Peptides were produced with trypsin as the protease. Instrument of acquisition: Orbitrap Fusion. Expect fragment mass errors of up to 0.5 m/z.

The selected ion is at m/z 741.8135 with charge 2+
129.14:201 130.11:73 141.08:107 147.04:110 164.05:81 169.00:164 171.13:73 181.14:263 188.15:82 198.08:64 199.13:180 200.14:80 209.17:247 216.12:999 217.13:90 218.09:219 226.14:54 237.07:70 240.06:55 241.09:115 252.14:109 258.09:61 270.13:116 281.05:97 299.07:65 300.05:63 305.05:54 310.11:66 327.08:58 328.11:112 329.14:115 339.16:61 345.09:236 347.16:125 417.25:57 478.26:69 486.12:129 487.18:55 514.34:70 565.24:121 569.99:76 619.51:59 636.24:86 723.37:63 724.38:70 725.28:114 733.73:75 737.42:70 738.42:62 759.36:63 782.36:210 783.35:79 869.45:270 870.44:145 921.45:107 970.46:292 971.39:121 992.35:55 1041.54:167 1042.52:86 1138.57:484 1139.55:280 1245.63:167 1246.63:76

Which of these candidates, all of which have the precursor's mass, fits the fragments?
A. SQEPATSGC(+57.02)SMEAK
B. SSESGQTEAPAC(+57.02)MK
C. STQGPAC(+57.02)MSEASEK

Answer: A, SQEPATSGC(+57.02)SMEAK. Tally of matched b and y ions: 15 for A, 1 for B and 1 for C.

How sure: firm
What each peak is: 129.14 is y1-H2O+; 147.04 is y1+; 188.15 is a2+; 198.08 is b2-H2O+; 199.13 is b2-NH3+; 216.12 is b2+; 218.09 is y2+; 327.08 is b3-H2O+; 328.11 is b3-NH3+; 329.14 is y3-H2O+; 345.09 is b3+; 347.16 is y3+; 478.26 is y4+; 565.24 is y5+; 569.99 is y11++; 725.28 is y6+; 782.36 is y7+; 783.35 is y7+ iso1; 869.45 is y8+; 870.44 is y8+ iso1; 970.46 is y9+; 971.39 is y9+ iso1; 1041.54 is y10+; 1042.52 is y10+ iso1; 1138.57 is y11+; 1139.55 is y11+ iso1